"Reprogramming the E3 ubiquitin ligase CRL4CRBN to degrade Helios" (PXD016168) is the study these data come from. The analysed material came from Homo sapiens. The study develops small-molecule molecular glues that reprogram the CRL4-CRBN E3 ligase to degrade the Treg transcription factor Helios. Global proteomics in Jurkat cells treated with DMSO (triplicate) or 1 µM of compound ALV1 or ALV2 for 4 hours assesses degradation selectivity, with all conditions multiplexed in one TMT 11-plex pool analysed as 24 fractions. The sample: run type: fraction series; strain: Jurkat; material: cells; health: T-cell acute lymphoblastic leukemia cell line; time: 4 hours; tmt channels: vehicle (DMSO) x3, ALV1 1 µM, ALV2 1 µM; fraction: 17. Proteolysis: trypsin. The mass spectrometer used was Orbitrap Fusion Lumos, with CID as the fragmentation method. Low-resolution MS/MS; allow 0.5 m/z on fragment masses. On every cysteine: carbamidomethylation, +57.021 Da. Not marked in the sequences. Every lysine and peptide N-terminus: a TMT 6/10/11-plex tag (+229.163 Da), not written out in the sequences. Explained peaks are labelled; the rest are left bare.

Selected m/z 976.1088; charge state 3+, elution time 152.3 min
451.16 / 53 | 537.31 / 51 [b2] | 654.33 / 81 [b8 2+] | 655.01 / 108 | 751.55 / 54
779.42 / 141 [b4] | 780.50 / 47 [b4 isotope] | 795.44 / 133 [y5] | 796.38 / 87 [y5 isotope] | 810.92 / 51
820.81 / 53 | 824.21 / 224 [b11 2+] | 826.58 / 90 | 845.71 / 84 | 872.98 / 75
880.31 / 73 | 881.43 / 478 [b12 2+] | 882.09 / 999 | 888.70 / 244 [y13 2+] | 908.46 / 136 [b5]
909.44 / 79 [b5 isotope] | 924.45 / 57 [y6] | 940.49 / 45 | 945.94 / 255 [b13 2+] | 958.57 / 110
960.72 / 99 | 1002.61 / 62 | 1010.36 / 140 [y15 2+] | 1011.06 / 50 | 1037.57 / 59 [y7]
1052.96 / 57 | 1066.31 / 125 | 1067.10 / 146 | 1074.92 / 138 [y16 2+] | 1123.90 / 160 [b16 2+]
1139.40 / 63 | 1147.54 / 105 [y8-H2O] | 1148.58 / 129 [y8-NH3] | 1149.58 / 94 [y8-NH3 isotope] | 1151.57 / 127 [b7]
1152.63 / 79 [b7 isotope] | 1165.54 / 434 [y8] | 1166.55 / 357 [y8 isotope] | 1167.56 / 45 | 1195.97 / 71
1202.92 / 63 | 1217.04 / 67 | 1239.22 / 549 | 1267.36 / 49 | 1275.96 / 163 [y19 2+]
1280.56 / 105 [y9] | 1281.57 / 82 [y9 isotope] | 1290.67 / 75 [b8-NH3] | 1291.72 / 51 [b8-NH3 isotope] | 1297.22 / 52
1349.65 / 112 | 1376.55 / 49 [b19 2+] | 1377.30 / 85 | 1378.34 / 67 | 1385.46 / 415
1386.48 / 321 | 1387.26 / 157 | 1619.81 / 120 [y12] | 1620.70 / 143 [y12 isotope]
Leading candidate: FCLEENERPLEDQLENWCCR
Reliability: confident, 99%
Molecular formula: C120[13C]4H189N34[15N]O41S3
Calculated monoisotopic mass: 2925.3047 Da
Bond coverage: 13 of 19
Protein match: Histone-lysine N-methyltransferase 2A (KMT2A, Q03164)
Residues: 1458-1477
Neutral mass: 2925.305 Da
Order not fixed by the main ion series: L3-E4, N6-E7, P9-E11, W17-C19